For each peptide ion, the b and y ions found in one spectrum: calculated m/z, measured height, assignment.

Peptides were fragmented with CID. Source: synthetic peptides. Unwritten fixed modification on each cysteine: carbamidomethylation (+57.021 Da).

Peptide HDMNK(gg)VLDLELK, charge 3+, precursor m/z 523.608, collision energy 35
253.093 4 b2
260.197 14 y2
365.721 4 y6²⁺
370.661 26 b5²⁺
384.134 5 b3
389.239 4 y3
415.255 3 y7²⁺
420.195 45 b6²⁺
476.737 18 b7²⁺
498.177 20 b4
502.324 14 y4
534.251 3 b8²⁺
536.324 6 y8²⁺
590.793 6 b9²⁺
593.346 1 y9²⁺
617.350 37 y5
655.314 17 b10²⁺
658.866 5 y10²⁺
711.856 8 b11²⁺
716.379 3 y11²⁺
730.435 100 y6
740.314 7 b5
829.503 16 y7
839.383 4 b6

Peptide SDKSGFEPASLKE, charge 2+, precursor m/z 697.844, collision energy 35
276.155 14 y2
322.684 2 y6²⁺
331.161 7 b3
389.239 6 y3
418.193 10 b4
424.693 1 b8²⁺
460.211 2 b9²⁺
475.215 4 b5
476.271 11 y4
503.727 2 b10²⁺
532.767 4 y10²⁺
547.309 3 y5
560.269 2 b11²⁺
596.814 100 y11²⁺
622.283 15 b6
624.317 20 b12²⁺
644.361 77 y6
654.328 10 y12²⁺
751.326 51 b7
773.404 15 y7
848.378 2 b8
919.416 14 b9
920.472 17 y8
977.494 35 y9
1006.448 12 b10
1064.526 64 y10
1119.532 51 b11
1192.621 2 y11
1247.627 2 b12

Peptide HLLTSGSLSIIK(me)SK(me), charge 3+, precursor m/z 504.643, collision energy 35
233.145 2 b4²⁺
248.160 3 y2
251.150 25 b2
252.181 3 y4²⁺
276.661 17 b5²⁺
308.723 3 y5²⁺
348.687 2 b7²⁺
352.239 10 y6²⁺
364.234 3 b3
390.271 4 y3
405.229 4 b8²⁺
408.781 3 y7²⁺
448.745 5 b9²⁺
452.297 1 y8²⁺
465.282 2 b4
480.808 8 y9²⁺
524.324 5 y10²⁺
552.314 2 b5
561.830 3 b11²⁺
574.848 19 y11²⁺
609.336 6 b6
616.439 5 y5
631.390 100 y12²⁺
676.401 3 b13²⁺
687.932 52 y13²⁺
696.367 6 b7
703.471 12 y6
809.452 8 b8
816.555 2 y7
896.484 2 b9
1047.641 1 y10

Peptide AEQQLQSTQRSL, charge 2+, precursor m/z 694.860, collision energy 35
201.087 1 b2
219.134 2 y2
329.146 9 b3
346.190 3 y6²⁺
375.235 40 y3
410.220 5 y7²⁺
457.204 29 b4
503.294 62 y4
570.288 61 b5
585.797 100 b10²⁺
594.820 63 y10²⁺
604.341 55 y5
629.313 91 b11²⁺
659.341 9 y11²⁺
691.373 5 y6
698.347 8 b6
785.379 25 b7
819.432 94 y7
886.427 30 b8
932.516 38 y8
1014.485 23 b9
1060.575 26 y9
1170.586 5 b10
1188.633 3 y10

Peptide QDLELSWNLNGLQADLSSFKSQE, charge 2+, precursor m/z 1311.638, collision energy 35
491.246 36 y4
599.304 3 b5
620.296 4 y11²⁺
638.314 16 y5
686.336 10 b6
725.346 38 y6
812.378 58 y7
872.415 32 b7
925.463 55 y8
968.974 24 y17²⁺
986.458 12 b8
1040.490 53 y9
1069.032 7 y19²⁺
1099.542 40 b9
1111.527 77 y10
1133.553 6 y20²⁺
1174.082 4 b21²⁺
1213.585 18 b10
1238.111 66 b22²⁺
1239.585 44 y11
1247.608 10 y22²⁺
1270.606 13 b11
1352.669 27 y12
1383.690 46 b12
1409.691 93 y13
1511.749 22 b13
1523.734 98 y14
1582.786 14 b14
1636.818 71 y15
1697.813 23 b15
1750.861 100 y16
1810.897 33 b16
1897.929 11 b17
1936.940 59 y17
1984.961 4 b18

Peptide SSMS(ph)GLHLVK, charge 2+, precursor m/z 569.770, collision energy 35
175.071 7 b2
246.181 35 y2
306.112 1 b3
359.265 28 y3
390.641 2 b7²⁺
417.218 8 y7²⁺
447.183 8 b8²⁺
473.110 5 b4
482.738 40 y8²⁺
496.324 55 y4
526.254 20 y9²⁺
530.132 10 b5
609.408 5 y5
643.216 2 b6
666.430 35 y6
780.275 17 b7
833.428 25 y7
893.359 77 b8
964.469 16 y8
992.427 100 b9